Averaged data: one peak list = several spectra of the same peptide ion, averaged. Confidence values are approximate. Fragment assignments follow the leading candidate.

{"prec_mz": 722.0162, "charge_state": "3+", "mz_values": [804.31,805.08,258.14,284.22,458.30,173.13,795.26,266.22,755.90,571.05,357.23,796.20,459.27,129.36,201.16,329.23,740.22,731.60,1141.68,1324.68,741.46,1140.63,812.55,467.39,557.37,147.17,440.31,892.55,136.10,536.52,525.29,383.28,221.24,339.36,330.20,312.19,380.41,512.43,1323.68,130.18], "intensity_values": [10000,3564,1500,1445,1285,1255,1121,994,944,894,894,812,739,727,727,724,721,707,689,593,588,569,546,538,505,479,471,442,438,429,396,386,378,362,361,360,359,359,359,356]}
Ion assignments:
147.17	y1 +K
284.22	y2 +H
383.28	y3 +V
525.29	y5 +AA
812.55	y8 +ASE
1140.63	y11 +PC(cam)A
571.05	y11²⁺
804.31	y16²⁺
201.16	b2 +TV
329.23	b3 +Q
458.30	b4 +E
557.37	b5 +V
266.22	y2-H2O
312.19	b3-NH3
440.31	b4-H2O
173.13	a2
755.90	y15²⁺ or b15²⁺
Plausible peptides: {"TVQEVPPAN(deam)SPC(cam)AASEAAVHK": 0.99}
Mods: deamidation on N9 and carbamidomethylation on C12; Chemical formula: C91H146N26O33S; Theoretical neutral mass: 2163.0266 Da; Share of listed intensity explained: 56%; Order taken from the database: T1-V2, P6-S10, P11-A13, A14-E16

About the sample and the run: The sample originates from Zea mays. Fragmentation method: HCD. Expect fragment mass errors of up to 0.5 m/z.